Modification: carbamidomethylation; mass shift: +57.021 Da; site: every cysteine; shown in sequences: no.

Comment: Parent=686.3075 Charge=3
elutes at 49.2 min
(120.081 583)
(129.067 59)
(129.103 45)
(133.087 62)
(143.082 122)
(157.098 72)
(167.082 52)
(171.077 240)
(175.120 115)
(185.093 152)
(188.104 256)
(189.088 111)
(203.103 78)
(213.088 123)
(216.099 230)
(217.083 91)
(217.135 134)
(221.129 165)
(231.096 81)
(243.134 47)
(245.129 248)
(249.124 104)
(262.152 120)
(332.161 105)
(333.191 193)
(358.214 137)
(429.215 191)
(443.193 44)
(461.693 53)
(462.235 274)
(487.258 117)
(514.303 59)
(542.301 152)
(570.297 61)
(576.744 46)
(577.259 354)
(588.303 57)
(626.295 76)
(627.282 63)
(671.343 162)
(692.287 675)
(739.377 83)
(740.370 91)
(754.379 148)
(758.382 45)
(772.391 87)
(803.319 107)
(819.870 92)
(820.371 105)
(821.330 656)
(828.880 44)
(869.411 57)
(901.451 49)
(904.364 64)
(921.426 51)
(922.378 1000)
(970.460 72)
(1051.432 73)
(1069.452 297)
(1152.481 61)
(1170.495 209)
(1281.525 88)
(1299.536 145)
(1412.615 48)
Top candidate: N[Deamidated]TPSPFIETFTEDDEASR - 90%; or NTPSPFIETFTEDDEASR as its M+1 isotope - 5%
The 1 Da shift has two readings: isotope or deamidation.
Modifications: deamidation on N1; Chemical formula: C88H129N21O36; Calculated mass: 2055.8909 Da; Source protein: Glutamate--cysteine ligase catalytic subunit (GCLC, P48506); Position in protein: 212-229; Protein's organism: Homo sapiens; Order not fixed by the main ion series: N1-T2, P3-S4, P5-F6
Fragment matches under the best match: 175.12 -> y1+, 262.15 -> y2+, 333.19 -> y3+, 462.24 -> y4+, 577.26 -> y5+, 692.29 -> y6+, 821.33 -> y7+, 922.38 -> y8+, 461.69 -> y8++, 1069.45 -> y9+, 1170.50 -> y10+, 1299.54 -> y11+, 1412.62 -> y12+, 828.88 -> y14++, 217.08 -> b2+, 758.38 -> b7+, 245.13 -> y2-NH3+, 803.32 -> y7-H2O+, 904.36 -> y8-H2O+, 1051.43 -> y9-H2O+, 1152.48 -> y10-H2O+, 576.74 -> y10-H2O++, 1281.53 -> y11-H2O+, 819.87 -> y14-H2O++, 820.37 -> y14-NH3++, 627.28 -> b6-H2O+, 740.37 -> b7-H2O+, 869.41 -> b8-H2O+, 970.46 -> b9-H2O+, 189.09 -> a2+, 157.10 -> int PS-CO, 167.08 -> int PS-H2O, 185.09 -> int PS, 221.13 -> int TF-CO, 243.13 -> int IE, 249.12 -> int TF, 332.16 -> int SPF, 358.21 -> int PFI, 429.22 -> int PSPF, 487.26 -> int PFIE, 542.30 -> int PSPFI, 588.30 -> int PFIET, 671.34 -> int PSPFIE, 120.08 -> Imm-F

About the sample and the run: Sampled organism(s): Homo sapiens. Cleavage enzyme: trypsin. Fragmented by HCD.